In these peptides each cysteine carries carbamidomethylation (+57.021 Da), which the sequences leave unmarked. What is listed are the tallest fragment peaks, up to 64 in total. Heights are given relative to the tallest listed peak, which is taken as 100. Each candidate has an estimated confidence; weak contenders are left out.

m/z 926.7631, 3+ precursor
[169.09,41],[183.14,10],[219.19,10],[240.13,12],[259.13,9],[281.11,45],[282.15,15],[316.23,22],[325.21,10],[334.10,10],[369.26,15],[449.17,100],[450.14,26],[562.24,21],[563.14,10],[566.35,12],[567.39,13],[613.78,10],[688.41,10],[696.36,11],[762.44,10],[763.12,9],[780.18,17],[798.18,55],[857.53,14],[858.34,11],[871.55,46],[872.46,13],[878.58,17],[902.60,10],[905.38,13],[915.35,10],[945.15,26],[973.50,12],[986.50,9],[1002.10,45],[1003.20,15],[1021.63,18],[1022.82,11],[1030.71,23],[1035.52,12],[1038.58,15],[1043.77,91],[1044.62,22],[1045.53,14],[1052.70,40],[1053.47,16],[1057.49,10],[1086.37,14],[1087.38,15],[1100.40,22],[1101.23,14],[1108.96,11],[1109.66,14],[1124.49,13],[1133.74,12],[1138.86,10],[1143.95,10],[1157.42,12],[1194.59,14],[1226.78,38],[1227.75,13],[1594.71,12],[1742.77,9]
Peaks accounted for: {"281.11": "y2", "449.17": "y4", "562.24": "y5", "915.35": "b8", "986.50": "b9", "1057.49": "b10", "1194.59": "b11", "762.44": "b14^2", "1594.71": "b15", "798.18": "b15^2", "871.55": "b16^2", "945.15": "b17^2", "1002.10": "b18^2", "1052.70": "b19^2", "1108.96": "b20^2", "316.23": "b3-H2O", "1043.77": "b19-H2O^2", "334.10": "b3 or y3-H2O", "450.14": "y4 isotope", "563.14": "y5 isotope"}
Suggested sequence: GYLEDEHAAAHAEEAFFNTILPAFD (confidence 99%)
Modified residues: none
Monoisotopic mass: 2777.2609 Da
Precursor mass error: +2.4 ppm
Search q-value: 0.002
Organism: Homo sapiens
Specificity: one end was not made by the enzyme
Residues the ladder does not order: G1-A8, A12-E14, P22-A23, F24-D25

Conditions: Species of origin: Homo sapiens. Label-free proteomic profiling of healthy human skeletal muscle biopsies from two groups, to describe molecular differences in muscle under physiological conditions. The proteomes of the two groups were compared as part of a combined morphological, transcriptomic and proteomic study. Sample details: material: skeletal muscle biopsy; clinical group: healthy (no neuromuscular disorder); extract: whole tissue protein lysate, tryptic digest. Enzyme used for proteolysis: trypsin. Acquisition details: instrument Orbitrap Fusion Lumos, fragmentation HCD. Fragment m/z values are accurate only to about 0.5.